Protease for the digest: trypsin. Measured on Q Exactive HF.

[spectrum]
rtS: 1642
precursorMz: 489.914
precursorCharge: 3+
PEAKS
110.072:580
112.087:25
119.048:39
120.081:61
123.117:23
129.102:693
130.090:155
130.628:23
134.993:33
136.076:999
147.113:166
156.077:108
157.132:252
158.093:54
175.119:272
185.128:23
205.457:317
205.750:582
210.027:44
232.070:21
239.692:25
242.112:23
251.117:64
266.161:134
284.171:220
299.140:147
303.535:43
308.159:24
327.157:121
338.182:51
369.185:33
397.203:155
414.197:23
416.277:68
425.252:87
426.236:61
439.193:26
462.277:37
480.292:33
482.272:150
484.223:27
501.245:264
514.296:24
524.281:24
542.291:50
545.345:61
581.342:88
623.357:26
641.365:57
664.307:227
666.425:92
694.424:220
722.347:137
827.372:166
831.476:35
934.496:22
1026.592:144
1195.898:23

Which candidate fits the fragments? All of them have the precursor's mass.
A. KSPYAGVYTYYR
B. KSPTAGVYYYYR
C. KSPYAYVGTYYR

Answer: B

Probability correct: 99%
Peak identities:
y1: 175.12
y2: 338.18
y3: 501.25
y4: 664.31
y5: 827.37
b6: 542.29
b7: 641.37
y1-NH3: 158.09
y3-NH3: 484.22
b4-NH3: 397.20
b6-H2O: 524.28
b7-H2O: 623.36
a6: 514.30
internal-PTAGV: 426.24
imm R-NH3: 112.09
imm Y: 136.08